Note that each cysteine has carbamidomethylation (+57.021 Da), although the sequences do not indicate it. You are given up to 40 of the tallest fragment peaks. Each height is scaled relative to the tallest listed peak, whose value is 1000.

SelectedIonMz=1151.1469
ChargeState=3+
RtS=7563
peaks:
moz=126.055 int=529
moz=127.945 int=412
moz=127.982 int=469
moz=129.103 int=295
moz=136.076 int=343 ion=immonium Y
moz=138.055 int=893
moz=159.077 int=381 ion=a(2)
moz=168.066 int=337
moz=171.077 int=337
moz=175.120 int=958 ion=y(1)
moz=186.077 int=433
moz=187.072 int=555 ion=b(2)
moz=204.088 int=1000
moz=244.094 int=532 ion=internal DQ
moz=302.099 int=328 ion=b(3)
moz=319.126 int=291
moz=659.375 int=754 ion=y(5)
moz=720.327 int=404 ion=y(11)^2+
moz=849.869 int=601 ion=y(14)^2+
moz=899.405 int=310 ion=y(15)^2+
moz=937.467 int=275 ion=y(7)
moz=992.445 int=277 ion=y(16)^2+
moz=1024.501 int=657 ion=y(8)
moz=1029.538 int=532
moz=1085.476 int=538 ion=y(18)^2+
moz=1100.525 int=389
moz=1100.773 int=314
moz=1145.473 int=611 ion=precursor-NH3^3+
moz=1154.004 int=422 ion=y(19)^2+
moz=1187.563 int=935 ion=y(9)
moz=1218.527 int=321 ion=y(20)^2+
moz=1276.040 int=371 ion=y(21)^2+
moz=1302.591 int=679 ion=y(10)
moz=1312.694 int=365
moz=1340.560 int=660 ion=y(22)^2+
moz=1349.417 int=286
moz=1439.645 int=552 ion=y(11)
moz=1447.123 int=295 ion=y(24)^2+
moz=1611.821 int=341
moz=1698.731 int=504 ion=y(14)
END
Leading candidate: GEDQENVEDEHGEWVGSDHDYSYDELLER
Conf.: 99%
Lower-ranked matches: none
Modifications: none; Calculated mass: 3450.4032 Da; Backbone bonds with an ion: 18 of 28; Taxon: Bombyx mori; Measured neutral mass: 3450.419 Da; Stretches of unproven order: G1-E2, Q4-E5, N6-V7, G12-E13, G16-D18, Y23-D24, E25-E28

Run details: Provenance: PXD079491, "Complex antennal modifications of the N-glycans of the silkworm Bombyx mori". The biological source of the sample is Bombyx mori. The study characterises the N-glycome and N-glycoproteome of the silkworm Bombyx mori larvae and pupae, including virus-susceptible and virus-resistant strains, and finds glucuronylated and phosphorylcholine-modified glycans. The deposited run is a HILIC-enriched tryptic glycopeptide sample used to identify which proteins carry these glycans. Recorded for this sample: extract: HILIC glycopeptide enrichment, trypsin in-solution digest. For digestion, trypsin was used. The measurements used Q Exactive HF as the mass spectrometer and HCD for fragmentation.